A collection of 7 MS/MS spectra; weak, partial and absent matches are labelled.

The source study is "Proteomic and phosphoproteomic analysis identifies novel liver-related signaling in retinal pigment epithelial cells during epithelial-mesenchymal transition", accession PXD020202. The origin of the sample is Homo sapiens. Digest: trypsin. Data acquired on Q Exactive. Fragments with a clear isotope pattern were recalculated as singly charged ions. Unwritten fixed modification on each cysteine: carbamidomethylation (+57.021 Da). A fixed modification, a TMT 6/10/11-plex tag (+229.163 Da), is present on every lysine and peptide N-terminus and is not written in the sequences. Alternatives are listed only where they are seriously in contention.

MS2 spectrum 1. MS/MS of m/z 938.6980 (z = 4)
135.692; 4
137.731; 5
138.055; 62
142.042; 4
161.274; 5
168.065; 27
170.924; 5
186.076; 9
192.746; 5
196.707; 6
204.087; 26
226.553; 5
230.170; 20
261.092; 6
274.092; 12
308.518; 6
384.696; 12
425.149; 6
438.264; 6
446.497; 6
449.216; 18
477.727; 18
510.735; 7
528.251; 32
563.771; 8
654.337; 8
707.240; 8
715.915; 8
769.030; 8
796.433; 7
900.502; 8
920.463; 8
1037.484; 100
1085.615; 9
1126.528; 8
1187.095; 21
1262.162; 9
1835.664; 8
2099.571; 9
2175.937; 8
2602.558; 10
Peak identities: 438.264 b(2)+, 654.337 b(4)+, 384.696 b(5)++, 449.216 b(6)++, 477.727 b(7)++, 528.251 b(8)++, 1126.528 b(9)+, 563.771 b(9)++, 1037.484 b(8)-H2O+, 230.170 cleaved tag
Proposed sequence: AHSENEGTALPSADSCTSPTKMDLSY[Phospho]SK (prob. 0.55); or AHSENEGTALPSADSCTS[Phospho]PTKMDLSYSK (prob. 0.10); or AHSENEGTALPSADSCTSPTKMDLSYS[Phospho]K (prob. 0.05); or AHSENEGTALPSADSCTSPTKMDLS[Phospho]YSK (prob. 0.05)

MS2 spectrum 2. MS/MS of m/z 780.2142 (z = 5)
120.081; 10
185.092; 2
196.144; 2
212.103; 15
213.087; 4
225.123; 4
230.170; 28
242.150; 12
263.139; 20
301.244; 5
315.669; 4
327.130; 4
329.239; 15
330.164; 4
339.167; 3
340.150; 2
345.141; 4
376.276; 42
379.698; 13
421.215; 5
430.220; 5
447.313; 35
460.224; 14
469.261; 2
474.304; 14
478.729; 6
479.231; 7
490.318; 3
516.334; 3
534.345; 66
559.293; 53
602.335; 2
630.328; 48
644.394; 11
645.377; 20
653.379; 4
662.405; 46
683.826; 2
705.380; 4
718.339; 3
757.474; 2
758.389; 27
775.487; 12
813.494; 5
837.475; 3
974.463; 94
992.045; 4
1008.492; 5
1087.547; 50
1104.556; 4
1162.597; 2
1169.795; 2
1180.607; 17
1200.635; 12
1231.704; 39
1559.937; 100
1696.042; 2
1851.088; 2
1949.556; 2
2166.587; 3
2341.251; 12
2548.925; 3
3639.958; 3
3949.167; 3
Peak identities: 376.276 y(1)+, 447.313 y(2)+, 534.345 y(3)+, 662.405 y(4)+, 775.487 y(5)+, 992.045 y(14)++, 2341.251 y(17)+, 460.224 b(2)+, 559.293 b(3)+, 630.328 b(4)+, 758.389 b(5)+, 974.463 b(7)+, 1087.547 b(8)+, 1200.635 b(9)+, 516.334 y(3)-H2O+, 644.394 y(4)-H2O+, 645.377 y(4)-NH3+, 757.474 y(5)-H2O+, 602.335 a(4)+, 185.092 int DP-CO, 212.103 int PN, 213.087 int DP, 242.150 int LQ, 327.130 int DPN, 330.164 int TDL, 345.141 int QTD, 120.081 immonium F, 230.170 cleaved tag
Proposed sequence: DDVAQTDLLQIDPNFGSKEDFDSLLQSAK (prob. 0.99)
Modified residues: only the fixed ones; Molecular formula: C163[13C]12H277N38[15N]3O58; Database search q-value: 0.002

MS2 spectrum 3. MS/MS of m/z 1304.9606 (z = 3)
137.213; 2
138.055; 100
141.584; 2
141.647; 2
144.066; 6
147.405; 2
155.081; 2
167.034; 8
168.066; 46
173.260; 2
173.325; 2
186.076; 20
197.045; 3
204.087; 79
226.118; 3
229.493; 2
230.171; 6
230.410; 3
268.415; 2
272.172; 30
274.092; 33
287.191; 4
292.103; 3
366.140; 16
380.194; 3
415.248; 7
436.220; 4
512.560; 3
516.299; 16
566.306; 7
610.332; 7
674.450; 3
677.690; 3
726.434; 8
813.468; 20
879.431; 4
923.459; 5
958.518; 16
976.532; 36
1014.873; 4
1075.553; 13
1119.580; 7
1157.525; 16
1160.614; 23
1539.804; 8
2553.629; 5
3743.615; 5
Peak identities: 272.172 y(2)+, 287.191 b(1)+, 415.248 b(3)+, 516.299 b(4)+, 726.434 b(6)+, 813.468 b(7)+, 976.532 b(8)+, 1160.614 b(10)+, 1539.804 b(14)+, 610.332 y(6)-H3PO4+, 923.459 y(9)-H3PO4+, 1119.580 y(11)-H3PO4+, 958.518 b(8)-H2O+, 380.194 int PGPQ, 436.220 int PSPGP, 230.171 cleaved tag
Proposed sequence: GGATPLSYPSPGPQPPGPSWTATFDPVPTDAPTS[Phospho]PR (prob. 0.80); or GGATPLSYPSPGPQPPGPSWTATFDPVPTDAPT[Phospho]SPR (prob. 0.05)

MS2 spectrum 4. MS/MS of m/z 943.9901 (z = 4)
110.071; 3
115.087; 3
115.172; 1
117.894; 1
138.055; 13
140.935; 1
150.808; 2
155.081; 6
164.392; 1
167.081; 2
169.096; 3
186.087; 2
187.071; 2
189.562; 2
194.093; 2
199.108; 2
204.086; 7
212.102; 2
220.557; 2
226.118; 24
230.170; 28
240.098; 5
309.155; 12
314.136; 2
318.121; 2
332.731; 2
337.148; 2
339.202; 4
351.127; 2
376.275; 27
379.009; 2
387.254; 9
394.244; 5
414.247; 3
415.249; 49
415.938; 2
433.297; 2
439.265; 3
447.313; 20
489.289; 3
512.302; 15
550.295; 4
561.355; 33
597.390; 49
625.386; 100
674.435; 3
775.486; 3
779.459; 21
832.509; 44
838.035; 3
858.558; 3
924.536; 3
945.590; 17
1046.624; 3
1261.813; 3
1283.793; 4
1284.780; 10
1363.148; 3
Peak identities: 376.275 y(1)+, 447.313 y(2)+, 561.355 y(3)+, 674.435 y(4)+, 775.486 y(5)+, 832.509 y(6)+, 945.590 y(7)+, 1283.793 y(10)+, 415.249 b(3)+, 512.302 b(4)+, 625.386 b(5)+, 779.459 b(7)+, 1046.624 b(10)+, 387.254 a(3)+, 597.390 a(5)+, 155.081 int PG, 169.096 int AP, 186.087 int QG, 187.071 int GE, 212.102 int GPG, 226.118 int PQ, 309.155 int PGPG, 339.202 int PQL, 550.295 int PGPGLQ, 230.170 cleaved tag
Proposed sequence: GGAPLPGPGLQGEEEQGEGDQQEPQLLGTINAK (prob. 0.90)
Modified residues: only the fixed ones; Molecular formula: C156[13C]8H264N42[15N]2O57; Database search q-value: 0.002

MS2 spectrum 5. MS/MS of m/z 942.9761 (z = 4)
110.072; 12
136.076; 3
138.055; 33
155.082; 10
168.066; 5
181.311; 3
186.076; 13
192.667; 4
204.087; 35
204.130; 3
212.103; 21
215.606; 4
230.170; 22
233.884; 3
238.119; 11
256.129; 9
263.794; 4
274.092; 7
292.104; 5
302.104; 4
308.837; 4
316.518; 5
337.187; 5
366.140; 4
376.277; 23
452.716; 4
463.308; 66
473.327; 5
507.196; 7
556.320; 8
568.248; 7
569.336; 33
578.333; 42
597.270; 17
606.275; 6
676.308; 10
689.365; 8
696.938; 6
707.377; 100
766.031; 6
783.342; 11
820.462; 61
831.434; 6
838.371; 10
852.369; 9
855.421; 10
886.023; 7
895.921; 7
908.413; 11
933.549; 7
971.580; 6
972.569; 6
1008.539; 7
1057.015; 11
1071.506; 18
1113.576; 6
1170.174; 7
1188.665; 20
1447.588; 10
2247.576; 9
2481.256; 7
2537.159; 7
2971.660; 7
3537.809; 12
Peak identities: 376.277 y(1)+, 463.308 y(2)+, 578.333 y(3)+, 707.377 y(4)+, 820.462 y(5)+, 933.549 y(6)+, 1188.665 y(9)+, 831.434 b(5)+, 606.275 b(8)++, 783.342 b(11)++, 568.248 b(12)+++, 908.413 b(13)++, 676.308 b(15)+++, 689.365 y(4)-H2O+, 569.336 b(3)-H2O+, 1113.576 b(8)-H3PO4+, 597.270 b(8)-H2O++, 155.082 int PG, 212.103 int PN, 238.119 int PGT-H2O, 256.129 int PGT, 110.072 immonium H, 230.170 cleaved tag
Proposed sequence: RNSPM[Oxidation]AQT[Phospho]PPCHLPNIPGVTSPGTLIEDSK (prob. 0.85); or RNS[Phospho]PM[Oxidation]AQTPPCHLPNIPGVTSPGTLIEDSK (prob. 0.05)
Modified residues: oxidation on M5 and phosphorylation on T8; Molecular formula: C153[13C]8H265N42[15N]2O53PS2; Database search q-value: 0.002

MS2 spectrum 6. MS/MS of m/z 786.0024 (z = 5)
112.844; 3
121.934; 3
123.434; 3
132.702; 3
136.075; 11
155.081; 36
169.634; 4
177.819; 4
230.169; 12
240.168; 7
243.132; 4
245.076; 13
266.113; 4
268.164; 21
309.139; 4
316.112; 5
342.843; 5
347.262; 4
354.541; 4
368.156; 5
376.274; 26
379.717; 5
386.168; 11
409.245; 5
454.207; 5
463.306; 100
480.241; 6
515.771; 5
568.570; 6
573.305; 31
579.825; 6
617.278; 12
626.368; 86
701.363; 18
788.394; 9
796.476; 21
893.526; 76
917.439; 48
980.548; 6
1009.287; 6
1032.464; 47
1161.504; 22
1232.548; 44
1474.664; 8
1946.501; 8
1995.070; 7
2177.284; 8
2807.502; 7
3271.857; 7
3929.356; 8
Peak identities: 376.274 y(1)+, 463.306 y(2)+, 626.368 y(3)+, 796.476 y(5)+, 893.526 y(6)+, 980.548 y(7)+, 573.305 b(3)+, 701.363 b(4)+, 788.394 b(5)+, 917.439 b(6)+, 1032.464 b(7)+, 1161.504 b(8)+, 1232.548 b(9)+, 1474.664 b(11)+, 155.081 int GP, 243.132 int LE, 245.076 int ED, 268.164 int GPL, 316.112 int DEA, 386.168 int PGSGS, 136.075 immonium Y, 230.169 cleaved tag
Proposed sequence: LDDQSEDEALELEGPLITPGSGSIYSSPGLYSK (prob. 0.90)
Modified residues: only the fixed ones; Molecular formula: C167[13C]8H275N37[15N]2O62; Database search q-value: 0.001

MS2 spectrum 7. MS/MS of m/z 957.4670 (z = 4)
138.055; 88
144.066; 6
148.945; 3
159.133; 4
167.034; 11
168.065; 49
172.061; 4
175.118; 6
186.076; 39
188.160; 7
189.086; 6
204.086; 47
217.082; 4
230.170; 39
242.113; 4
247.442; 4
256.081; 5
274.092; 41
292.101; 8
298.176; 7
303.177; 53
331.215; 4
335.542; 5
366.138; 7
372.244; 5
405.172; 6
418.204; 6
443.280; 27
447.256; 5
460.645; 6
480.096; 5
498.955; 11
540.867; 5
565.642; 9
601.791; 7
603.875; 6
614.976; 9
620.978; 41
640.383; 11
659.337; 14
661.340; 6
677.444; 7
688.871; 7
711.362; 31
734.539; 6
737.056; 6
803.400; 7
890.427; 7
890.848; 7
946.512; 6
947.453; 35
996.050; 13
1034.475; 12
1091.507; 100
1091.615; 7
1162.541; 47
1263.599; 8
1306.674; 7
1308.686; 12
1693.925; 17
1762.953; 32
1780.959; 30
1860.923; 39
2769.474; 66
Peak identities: 175.118 y(1)+, 303.177 y(3)+, 418.204 y(4)+, 803.400 y(8)+, 890.427 y(9)+, 947.453 y(10)+, 1034.475 y(11)+, 1091.507 y(12)+, 1162.541 y(13)+, 1263.599 y(14)+, 331.215 b(1)+, 405.172 b(5)++, 688.871 b(8)++, 659.337 b(14)+++, 711.362 b(5)-H3PO4+, 1693.925 b(12)-H3PO4+, 1780.959 b(13)-H3PO4+, 1860.923 b(13)-H2O+, 996.050 b(15)-H3PO4++, 298.176 int SPI, 230.170 cleaved tag
Proposed sequence: TSSHS[Phospho]PIKNTAESPISESTATAGSGSSANLDAGR (prob. 0.45); or TS[Phospho]SHSPIKNTAESPISESTATAGSGSSANLDAGR (prob. 0.30); or TSS[Phospho]HSPIKNTAESPISESTATAGSGSSANLDAGR (prob. 0.20)